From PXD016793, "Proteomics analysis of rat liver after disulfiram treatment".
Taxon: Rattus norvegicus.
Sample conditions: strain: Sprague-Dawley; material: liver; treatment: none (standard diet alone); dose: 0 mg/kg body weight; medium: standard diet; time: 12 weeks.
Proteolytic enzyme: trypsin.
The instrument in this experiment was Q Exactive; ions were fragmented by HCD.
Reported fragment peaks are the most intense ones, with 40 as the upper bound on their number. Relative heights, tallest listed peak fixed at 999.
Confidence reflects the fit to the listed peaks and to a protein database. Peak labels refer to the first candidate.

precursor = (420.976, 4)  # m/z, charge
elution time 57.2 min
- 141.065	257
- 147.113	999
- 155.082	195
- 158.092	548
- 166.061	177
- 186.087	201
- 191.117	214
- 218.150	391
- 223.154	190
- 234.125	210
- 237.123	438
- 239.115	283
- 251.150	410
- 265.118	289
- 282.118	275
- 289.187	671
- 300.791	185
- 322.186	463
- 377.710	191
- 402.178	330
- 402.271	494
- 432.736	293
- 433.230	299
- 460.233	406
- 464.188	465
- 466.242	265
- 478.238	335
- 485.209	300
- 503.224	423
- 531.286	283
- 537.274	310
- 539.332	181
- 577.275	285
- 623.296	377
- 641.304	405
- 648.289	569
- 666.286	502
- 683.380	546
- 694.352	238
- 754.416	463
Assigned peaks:
m/z 147.11: y1
m/z 218.15: y2
m/z 289.19: y3
m/z 402.27: y4
m/z 539.33: y5
m/z 683.38: y7
m/z 754.42: y8
m/z 377.71: y8++
m/z 186.09: b2
m/z 537.27: b5
m/z 432.74: y9-H2O++
m/z 433.23: y9-NH3++
m/z 158.09: a2
m/z 282.12: GSH internal
m/z 322.19: AIH internal
m/z 402.18: HTY internal
Best candidate: NAIHTYVQAGSHIAAK
How sure: 0.99
Matched intensity: 46% | Bonds covered: 9 of 15 | Source protein: Catalase (Cat, P04762) | Position in protein: 507-522 | Observed mass: 1679.875 Da | Order not shown by the fragments: N1-A2, I3-T5, Y6-Q8, G10-S11